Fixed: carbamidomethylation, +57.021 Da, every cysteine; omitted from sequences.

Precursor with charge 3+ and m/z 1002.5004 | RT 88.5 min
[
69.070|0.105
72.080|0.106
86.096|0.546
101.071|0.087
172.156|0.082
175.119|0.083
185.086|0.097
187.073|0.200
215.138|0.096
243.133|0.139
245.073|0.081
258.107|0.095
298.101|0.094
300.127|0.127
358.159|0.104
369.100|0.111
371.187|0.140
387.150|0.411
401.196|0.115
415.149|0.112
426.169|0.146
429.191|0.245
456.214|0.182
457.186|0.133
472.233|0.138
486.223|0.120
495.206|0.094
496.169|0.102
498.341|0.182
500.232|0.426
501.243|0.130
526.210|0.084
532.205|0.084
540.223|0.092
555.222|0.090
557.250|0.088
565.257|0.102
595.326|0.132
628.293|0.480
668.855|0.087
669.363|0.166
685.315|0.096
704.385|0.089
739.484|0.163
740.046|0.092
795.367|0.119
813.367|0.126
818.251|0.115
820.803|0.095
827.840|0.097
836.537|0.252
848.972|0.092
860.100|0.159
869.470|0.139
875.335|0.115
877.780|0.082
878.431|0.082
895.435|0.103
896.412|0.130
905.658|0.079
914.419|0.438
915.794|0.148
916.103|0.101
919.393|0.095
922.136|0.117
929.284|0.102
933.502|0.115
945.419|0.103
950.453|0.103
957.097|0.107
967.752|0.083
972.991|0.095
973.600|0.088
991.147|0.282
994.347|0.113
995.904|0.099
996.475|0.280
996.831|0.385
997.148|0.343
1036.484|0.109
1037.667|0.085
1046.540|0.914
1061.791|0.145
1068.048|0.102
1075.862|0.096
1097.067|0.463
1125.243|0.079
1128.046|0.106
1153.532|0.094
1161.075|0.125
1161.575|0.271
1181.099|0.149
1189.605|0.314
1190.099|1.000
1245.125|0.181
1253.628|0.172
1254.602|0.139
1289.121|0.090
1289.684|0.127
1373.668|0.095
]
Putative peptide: IEDAAQGQTPEETLDAFESHPAVAPLIR
Confidence in the match: 99%
Modified residues: none | Monoisotopic mass: 3004.4778 Da | Matched intensity: 49% | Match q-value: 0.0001 | Source protein: FAD-dependent oxidoreductase (fixC, I3R5W1) | Residues: 265-292 | Species: Haloferax mediterranei | Precursor neutral mass: 3004.479 Da | Residues whose order the peaks leave open: I1-E2, P10-E11, E12-D15, A16-F17, E18-S19, A22-A24, P25-I27
Peak identities:
175.12,y1 +R
498.34,y4 +PLI
739.48,y7 +AVA
836.54,y8 +P
973.60,y9 +H
595.33,y11^2+ +ES
704.39,y13^2+ +AF
933.50,y17^2+
1046.54,y19^2+ +PE
1097.07,y20^2+ +T
1161.08,y21^2+ +Q
1189.61,y22^2+ +G
1253.63,y23^2+ +Q
243.13,b2 +IE
358.16,b3 +D
429.19,b4 +A
500.23,b5 +A
628.29,b6 +Q
685.32,b7 +G
813.37,b8 +Q
914.42,b9 +T
1254.60,b24^2+
1181.10,y22-NH3^2+
1245.13,y23-NH3^2+
1373.67,y26-NH3^2+
795.37,b8-H2O
896.41,b9-H2O
215.14,a2
996.83,precursor-NH3^3+
187.07,int DA
258.11,int DAA
387.15,int EDAA
72.08,imm(V)
86.10,imm(L/I)
101.07,imm(Q)
1161.58,y21^2+ isotope

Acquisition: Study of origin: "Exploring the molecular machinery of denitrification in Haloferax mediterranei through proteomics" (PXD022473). Sample origin: Haloferax mediterranei ATCC 33500. Experimental condition: strain: R-4 (ATCC 33500); material: membrane fraction (detergent micelles); genotype: wild type; treatment: anaerobic with 50 mM nitrate (denitrifying); time: 6 days anaerobic incubation; medium: 20% salt water with 0.5% yeast extract; extract: Triton X-100 solubilised membrane proteins; method: reversed-phase peptide LC, positive ESI QTOF, Auto MS/MS. Cleavage enzyme: trypsin. Fragmentation method: CID.